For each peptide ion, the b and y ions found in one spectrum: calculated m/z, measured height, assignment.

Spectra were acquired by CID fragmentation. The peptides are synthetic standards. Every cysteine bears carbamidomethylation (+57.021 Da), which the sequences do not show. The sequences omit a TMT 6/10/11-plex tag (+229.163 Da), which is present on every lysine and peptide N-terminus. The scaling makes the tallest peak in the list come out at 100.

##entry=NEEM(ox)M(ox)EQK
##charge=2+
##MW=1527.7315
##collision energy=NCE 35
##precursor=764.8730
peak	mass/charge	int	assignment
1	344.213	27	b1
2	376.276	44	y1
3	473.256	79	b2
4	504.334	100	y2
5	602.298	67	b3
6	633.377	14	y3
7	749.334	26	b4
8	780.412	6	y4
9	896.369	6	b5
10	927.448	35	y5
11	1025.412	47	b6
12	1056.490	31	y6
13	1153.470	26	b7
14	1185.533	12	y7
//

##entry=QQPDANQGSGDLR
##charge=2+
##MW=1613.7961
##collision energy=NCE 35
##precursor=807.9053
peak	mass/charge	int	assignment
1	288.203	40	y2
2	358.229	26	b1
3	460.251	3	y4
4	486.287	46	b2
5	547.283	2	y5
6	565.265	2	y11^2
7	583.340	2	b3
8	604.305	9	y6
9	698.367	90	b4
10	732.363	14	y7
11	769.404	8	b5
12	846.406	3	y8
13	883.447	10	b6
14	917.444	100	y9
15	1011.506	16	b7
16	1032.470	7	y10
17	1068.527	5	b8
18	1129.523	47	y11
19	1155.559	4	b9
20	1212.581	1	b10
21	1257.582	9	y12
22	1327.608	55	b11
23	1440.692	9	b12
//

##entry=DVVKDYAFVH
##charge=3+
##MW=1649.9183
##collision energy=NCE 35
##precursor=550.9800
peak	mass/charge	int	assignment
1	156.077	3	y1
2	237.129	1	y4^2
3	255.145	4	y2
4	345.197	3	b1
5	402.214	2	y3
6	450.800	2	b4^2
7	508.313	26	b5^2
8	589.845	7	b6^2
9	625.363	30	b7^2
10	636.314	6	y5
11	653.871	2	y9^2
12	698.897	74	b8^2
13	748.432	100	b9^2
//

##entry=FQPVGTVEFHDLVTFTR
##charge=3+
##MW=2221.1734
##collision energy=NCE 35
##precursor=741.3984
peak	mass/charge	int	assignment
1	276.167	2	y2
2	312.179	2	y5^2
3	368.721	3	y6^2
4	377.239	15	b1
5	423.235	11	y3
6	426.235	2	y7^2
7	494.764	40	y8^2
8	505.297	45	b2
9	524.283	35	y4
10	568.298	35	y9^2
11	602.350	9	b3
12	623.351	45	y5
13	632.820	22	y10^2
14	682.354	9	y11^2
15	686.367	46	b10^2
16	701.418	42	b4
17	732.878	25	y12^2
18	736.435	20	y6
19	743.880	12	b11^2
20	758.440	20	b5
21	761.388	8	y13^2
22	800.422	25	b12^2
23	810.923	5	y14^2
24	849.956	22	b13^2
25	851.462	100	y7
26	859.488	42	b6
27	900.480	14	b14^2
28	923.478	17	y16^2
29	958.556	23	b7
30	974.014	3	b15^2
31	988.521	66	y8
32	1024.538	26	b16^2
33	1087.599	51	b8
34	1135.589	23	y9
35	1234.667	38	b9
36	1264.632	18	y10
37	1363.700	3	y11
38	1464.748	2	y12
39	1486.753	2	b11
40	1521.770	3	y13
//

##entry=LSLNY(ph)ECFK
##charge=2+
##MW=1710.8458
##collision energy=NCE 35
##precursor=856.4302
peak	mass/charge	int	assignment
1	343.254	69	b1
2	376.276	51	y1
3	430.286	48	b2
4	523.344	30	y2
5	528.227	1	y5^2
6	543.370	32	b3
7	585.249	2	y6^2
8	641.791	2	y7^2
9	657.413	30	b4
10	683.375	66	y3
11	685.307	5	y8^2
12	812.417	47	y4
13	900.443	19	b5
14	1029.486	40	b6
15	1055.447	35	y5
16	1169.490	65	y6
17	1189.516	17	b7
18	1282.574	48	y7
19	1336.585	30	b8
20	1369.606	100	y8
//

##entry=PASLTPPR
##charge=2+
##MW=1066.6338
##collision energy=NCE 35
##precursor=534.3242
peak	mass/charge	int	assignment
1	175.119	10	y1
2	272.172	3	y2
3	327.223	2	b1
4	335.698	4	y6^2
5	369.224	23	y3
6	371.216	2	y7^2
7	398.260	16	b2
8	470.272	19	y4
9	485.292	23	b3
10	583.356	8	y5
11	598.376	28	b4
12	670.388	24	y6
13	699.424	100	b5
14	741.425	13	y7
15	796.477	2	b6
16	893.529	8	b7
//

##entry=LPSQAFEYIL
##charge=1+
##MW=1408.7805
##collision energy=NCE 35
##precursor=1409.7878
peak	mass/charge	int	assignment
1	527.339	2	b3
2	655.398	8	b4
3	726.435	13	b5
4	873.503	16	b6
5	1002.546	50	b7
6	1067.541	13	y9
7	1165.609	88	b8
8	1278.693	100	b9
//

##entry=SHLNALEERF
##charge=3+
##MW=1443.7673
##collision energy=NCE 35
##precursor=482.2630
peak	mass/charge	int	assignment
1	166.086	2	y1
2	227.634	11	b2^2
3	284.176	18	b3^2
4	317.202	3	b1
5	322.187	7	y2
6	341.198	85	b4^2
7	347.182	4	y5^2
8	376.716	100	b5^2
9	433.258	65	b6^2
10	439.722	9	y7^2
11	451.230	30	y3
12	454.261	77	b2
13	496.264	8	y8^2
14	497.780	16	b7^2
15	562.301	7	b8^2
16	564.793	1	y9^2
17	567.345	18	b3
18	580.273	66	y4
19	640.351	6	b9^2
20	681.388	3	b4
21	693.357	42	y5
22	752.425	3	b5
23	764.394	33	y6
24	878.437	22	y7
//

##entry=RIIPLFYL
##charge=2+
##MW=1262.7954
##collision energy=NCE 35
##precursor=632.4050
peak	mass/charge	int	assignment
1	295.165	25	y2
2	355.250	12	b4^2
3	386.271	6	b1
4	411.792	24	b5^2
5	442.234	3	y3
6	485.326	87	b6^2
7	499.355	7	b2
8	555.318	2	y4
9	566.858	100	b7^2
10	612.439	51	b3
11	652.370	17	y5
12	709.492	2	b4
13	765.455	3	y6
14	822.576	41	b5
15	969.645	88	b6
16	1132.708	6	b7
//

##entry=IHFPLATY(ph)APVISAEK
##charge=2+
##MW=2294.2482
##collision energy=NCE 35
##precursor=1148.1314
peak	mass/charge	int	assignment
1	343.254	12	b1
2	376.276	20	y1
3	480.313	53	b2
4	505.318	11	y2
5	576.355	11	y3
6	626.820	3	b8^2
7	627.382	100	b3
8	643.833	1	y9^2
9	662.339	3	b9^2
10	663.387	37	y4
11	694.357	2	y10^2
12	724.434	7	b4
13	729.876	2	y11^2
14	760.399	2	b11^2
15	776.472	38	y5
16	786.418	3	y12^2
17	816.941	5	b12^2
18	834.944	6	y13^2
19	837.518	44	b5
20	860.457	3	b13^2
21	875.540	3	y6
22	908.556	34	b6
23	960.497	5	b15^2
24	972.593	53	y7
25	977.008	41	y15^2
26	1009.603	7	b7
27	1043.630	24	y8
28	1252.633	6	b8
29	1286.660	11	y9
30	1323.670	21	b9
31	1387.707	27	y10
32	1420.723	2	b10
33	1458.744	38	y11
34	1519.791	15	b11
35	1571.828	48	y12
36	1632.875	16	b12
37	1668.881	78	y13
38	1719.907	4	b13
39	1790.944	1	b14
40	1815.949	11	y14
41	1919.987	10	b15
42	1953.008	7	y15
//

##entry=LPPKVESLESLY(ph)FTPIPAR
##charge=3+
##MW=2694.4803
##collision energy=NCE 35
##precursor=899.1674
peak	mass/charge	int	assignment
1	343.254	33	b1
2	447.812	2	b4^2
3	456.293	1	y4
4	497.347	2	b5^2
5	553.346	16	y5
6	561.868	11	b6^2
7	605.384	8	b7^2
8	622.807	3	y10^2
9	654.393	6	y6
10	661.926	8	b8^2
11	687.329	1	y11^2
12	726.447	21	b9^2
13	743.871	1	y12^2
14	769.963	8	b10^2
15	787.387	1	y13^2
16	801.462	9	y7
17	826.505	8	b11^2
18	851.908	5	y14^2
19	948.020	11	b12^2
20	1021.554	8	b13^2
21	1044.491	8	y8
22	1072.078	5	b14^2
23	1080.071	8	y16^2
24	1120.605	3	b15^2
25	1122.729	2	b6
26	1128.598	38	y17^2
27	1157.575	5	y9
28	1177.124	100	y18^2
29	1209.761	1	b7
30	1225.673	1	b17^2
31	1244.608	13	y10
32	1261.192	5	b18^2
33	1322.845	1	b8
34	1373.650	2	y11
35	1451.887	1	b9
36	1486.734	2	y12
37	1573.766	4	y13
38	1702.809	1	y14
39	1801.877	1	y15
//

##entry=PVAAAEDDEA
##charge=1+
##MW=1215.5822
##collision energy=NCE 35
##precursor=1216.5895
peak	mass/charge	int	assignment
1	426.291	19	b2
2	497.328	32	b3
3	568.366	35	b4
4	639.403	28	b5
5	768.445	33	b6
6	883.472	72	b7
7	998.499	100	b8
8	1127.542	63	b9
//

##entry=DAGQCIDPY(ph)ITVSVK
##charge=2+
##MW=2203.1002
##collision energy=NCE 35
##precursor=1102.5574
peak	mass/charge	int	assignment
1	345.197	3	b1
2	376.276	8	y1
3	416.234	2	b2
4	473.256	2	b3
5	475.344	3	y2
6	562.376	13	y3
7	601.314	5	b4
8	661.445	2	y4
9	761.345	7	b5
10	762.492	8	y5
11	874.429	12	b6
12	875.576	9	y6
13	989.456	100	b7
14	1086.509	2	b8
15	1118.606	7	y7
16	1215.659	67	y8
17	1329.538	1	b9
18	1330.686	11	y9
19	1442.622	2	b10
20	1443.770	3	y10
21	1642.739	2	b12
22	1859.918	2	y14
//

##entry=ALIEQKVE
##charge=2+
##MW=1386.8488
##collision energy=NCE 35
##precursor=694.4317
peak	mass/charge	int	assignment
1	301.207	40	b1
2	414.291	59	b2
3	527.375	45	b3
4	544.332	1	y7^2
5	571.371	100	b6^2
6	604.387	22	y3
7	620.905	86	b7^2
8	656.418	49	b4
9	732.445	38	y4
10	784.477	17	b5
11	861.488	58	y5
12	974.572	46	y6
13	1087.656	39	y7
14	1141.734	2	b6
//